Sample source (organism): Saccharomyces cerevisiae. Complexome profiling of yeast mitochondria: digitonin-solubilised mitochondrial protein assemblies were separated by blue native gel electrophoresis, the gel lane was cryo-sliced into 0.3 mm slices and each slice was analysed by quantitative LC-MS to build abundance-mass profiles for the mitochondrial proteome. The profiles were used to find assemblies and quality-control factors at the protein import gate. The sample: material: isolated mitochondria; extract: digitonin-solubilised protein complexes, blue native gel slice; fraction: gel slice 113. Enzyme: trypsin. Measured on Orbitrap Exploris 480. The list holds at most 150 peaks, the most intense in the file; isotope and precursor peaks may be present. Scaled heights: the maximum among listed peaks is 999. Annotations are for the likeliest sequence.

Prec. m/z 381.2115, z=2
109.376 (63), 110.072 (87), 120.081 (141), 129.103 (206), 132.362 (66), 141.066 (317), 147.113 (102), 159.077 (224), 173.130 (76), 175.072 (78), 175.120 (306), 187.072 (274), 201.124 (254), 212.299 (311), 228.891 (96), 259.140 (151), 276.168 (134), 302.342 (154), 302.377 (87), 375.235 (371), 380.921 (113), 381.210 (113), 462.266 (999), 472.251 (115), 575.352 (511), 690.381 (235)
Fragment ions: {"175.120": "y1 +R", "276.168": "y2 +T", "375.235": "y3 +V", "462.266": "y4 +S", "575.352": "y5 +L", "690.381": "y6 +D", "187.072": "b2 +AD", "259.140": "y2-NH3", "159.077": "a2", "381.210": "p(2+)", "173.130": "LS-CO internal", "201.124": "LS internal"}
Proposed peptides:
1. ADLSVTR (very high)
Modifications: none
Molecular formula: C31H56N10O12
Intensity explained: 65%
Cleavages seen: 6 of 6
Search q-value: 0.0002
Taxon: Saccharomyces cerevisiae
Precursor neutral mass: 760.408 Da